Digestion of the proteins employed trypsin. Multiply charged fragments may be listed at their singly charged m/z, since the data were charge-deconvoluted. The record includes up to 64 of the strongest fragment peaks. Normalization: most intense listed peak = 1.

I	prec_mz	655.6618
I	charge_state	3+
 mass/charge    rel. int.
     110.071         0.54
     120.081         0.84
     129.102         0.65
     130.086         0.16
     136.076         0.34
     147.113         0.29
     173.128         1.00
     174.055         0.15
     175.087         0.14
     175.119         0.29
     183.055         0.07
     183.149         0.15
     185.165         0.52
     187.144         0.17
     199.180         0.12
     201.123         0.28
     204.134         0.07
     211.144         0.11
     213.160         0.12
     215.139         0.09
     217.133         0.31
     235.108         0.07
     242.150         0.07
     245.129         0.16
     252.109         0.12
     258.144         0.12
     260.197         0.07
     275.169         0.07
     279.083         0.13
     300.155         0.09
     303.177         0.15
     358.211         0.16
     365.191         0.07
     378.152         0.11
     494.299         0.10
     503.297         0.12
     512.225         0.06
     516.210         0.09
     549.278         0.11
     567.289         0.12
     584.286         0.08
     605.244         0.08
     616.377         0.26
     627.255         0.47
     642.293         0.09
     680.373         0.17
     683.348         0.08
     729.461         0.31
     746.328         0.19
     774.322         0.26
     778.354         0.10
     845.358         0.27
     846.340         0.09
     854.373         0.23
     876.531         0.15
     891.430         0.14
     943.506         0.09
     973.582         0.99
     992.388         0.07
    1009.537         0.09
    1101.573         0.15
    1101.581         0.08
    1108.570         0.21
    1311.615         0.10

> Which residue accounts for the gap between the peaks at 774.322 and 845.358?
With a residue mass of 71.037, alanine (A) matches the gap of 71.036.

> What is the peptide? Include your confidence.
HNIM[Oxidation]DFAM[Oxidation]PFLIQTVR [confident]

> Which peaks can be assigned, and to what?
[(175.119, "y1"), (503.297, "y4"), (616.377, "y5"), (729.461, "y6"), (876.531, "y7"), (973.582, "y8"), (252.109, "b2"), (365.191, "b3"), (512.225, "b4"), (627.255, "b5"), (774.322, "b6"), (845.358, "b7"), (992.388, "b8"), (358.211, "y3-NH3"), (746.328, "a6"), (110.071, "immonium H"), (120.081, "immonium F")]

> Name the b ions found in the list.
b2, b3, b4, b5, b6, b7 and b8.

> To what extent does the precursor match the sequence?
The calculated m/z is 655.6622, so the error is -0.6 ppm.

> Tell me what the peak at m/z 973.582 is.
What appears at m/z 973.582 is y8, namely the last 8 residues (PFLIQTVR), charge 1+.

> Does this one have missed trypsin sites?
Zero.